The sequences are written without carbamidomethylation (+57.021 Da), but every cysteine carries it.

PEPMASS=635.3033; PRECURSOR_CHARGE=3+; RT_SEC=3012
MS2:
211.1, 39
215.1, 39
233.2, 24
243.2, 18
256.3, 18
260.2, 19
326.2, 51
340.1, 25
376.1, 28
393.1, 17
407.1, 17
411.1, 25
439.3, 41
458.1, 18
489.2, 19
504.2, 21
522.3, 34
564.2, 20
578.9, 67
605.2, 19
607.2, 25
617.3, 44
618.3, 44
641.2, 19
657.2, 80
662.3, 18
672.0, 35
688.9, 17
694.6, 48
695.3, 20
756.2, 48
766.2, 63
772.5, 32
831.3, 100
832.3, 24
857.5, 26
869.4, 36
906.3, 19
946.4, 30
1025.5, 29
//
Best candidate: MFNNQMLGVIDETTYK
Conf.: 99%
Elemental formula: C83H130N20O27S2
Theoretical neutral mass: 1902.8856 Da
Cleavages seen: 7 of 15
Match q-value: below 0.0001
Protein: Glycogen biosynthesis protein GlgD (glgD, P39124)
Taxon: Bacillus subtilis
Neutral mass: 1902.888 Da
Peak assignments: 376.1 b3-NH3 | 393.1 b3 | 411.1 y3 | 489.2 b4-H2O | 504.2 y9-H2O^2+ | 607.2 a5 | 641.2 y5 | 756.2 y6 | 766.2 b6 | 869.4 y7 | 1025.5 y9

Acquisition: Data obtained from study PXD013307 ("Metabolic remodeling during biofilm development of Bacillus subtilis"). The specimen is from Bacillus subtilis subsp. subtilis NCIB 3610 = ATCC 6051 = DSM 10. Enzyme used for proteolysis: trypsin. Fragment ions were generated by HCD. Low-resolution MS/MS; allow 0.5 m/z on fragment masses.